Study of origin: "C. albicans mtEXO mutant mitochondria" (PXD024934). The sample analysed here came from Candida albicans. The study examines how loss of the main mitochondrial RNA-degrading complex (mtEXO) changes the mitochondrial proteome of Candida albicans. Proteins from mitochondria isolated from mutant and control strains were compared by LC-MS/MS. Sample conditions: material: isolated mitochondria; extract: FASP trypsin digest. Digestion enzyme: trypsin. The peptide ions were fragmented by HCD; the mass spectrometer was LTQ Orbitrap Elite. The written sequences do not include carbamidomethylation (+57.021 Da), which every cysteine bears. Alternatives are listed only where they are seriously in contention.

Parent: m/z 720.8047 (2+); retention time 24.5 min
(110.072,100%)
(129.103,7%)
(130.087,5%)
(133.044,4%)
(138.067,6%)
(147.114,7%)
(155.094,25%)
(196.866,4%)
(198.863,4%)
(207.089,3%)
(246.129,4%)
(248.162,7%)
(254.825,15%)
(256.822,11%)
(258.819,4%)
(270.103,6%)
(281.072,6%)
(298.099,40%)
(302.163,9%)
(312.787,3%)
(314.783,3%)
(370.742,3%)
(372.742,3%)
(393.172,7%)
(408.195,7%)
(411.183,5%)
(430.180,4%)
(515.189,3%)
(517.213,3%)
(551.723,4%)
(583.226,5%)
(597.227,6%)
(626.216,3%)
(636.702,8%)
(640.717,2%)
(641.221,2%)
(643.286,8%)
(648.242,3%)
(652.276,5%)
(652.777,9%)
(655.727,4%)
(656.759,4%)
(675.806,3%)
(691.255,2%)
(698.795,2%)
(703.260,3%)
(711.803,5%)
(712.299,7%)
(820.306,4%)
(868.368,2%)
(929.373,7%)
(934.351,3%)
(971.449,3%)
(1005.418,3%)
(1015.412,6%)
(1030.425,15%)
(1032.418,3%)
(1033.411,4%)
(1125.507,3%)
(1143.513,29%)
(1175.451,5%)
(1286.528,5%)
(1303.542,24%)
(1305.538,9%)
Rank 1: HCLTGNDNVCTK plus a sodium ion in place of a proton (+21.982 Da), site not determined
Confidence: very likely, 90%
Protein: Adh5p (ADH5, A0A1D8PS45); Species: Candida albicans; Precursor neutral mass: 1439.595 Da
Fragment matches: 110.07 is imm. H, 129.10 is y1-H2O, 130.09 is y1-NH3, 133.04 is imm. C(cam), 147.11 is y1, 248.16 is y2, 270.10 is a2, 298.10 is b2, 393.17 is b3-H2O, 408.20 is y3, 411.18 is b3, 517.21 is b9^2+, 597.23 is b10^2+, 652.28 is y11^2+, 711.80 is parent-H2O^2+, 712.30 is parent-NH3^2+, 820.31 is b7, 929.37 is y8, 934.35 is b8, 1005.42 is a9, 1015.41 is b9-H2O, 1030.43 is y9, 1033.41 is b9, 1125.51 is y10-H2O, 1143.51 is y10, 1286.53 is y11-NH3, 1303.54 is y11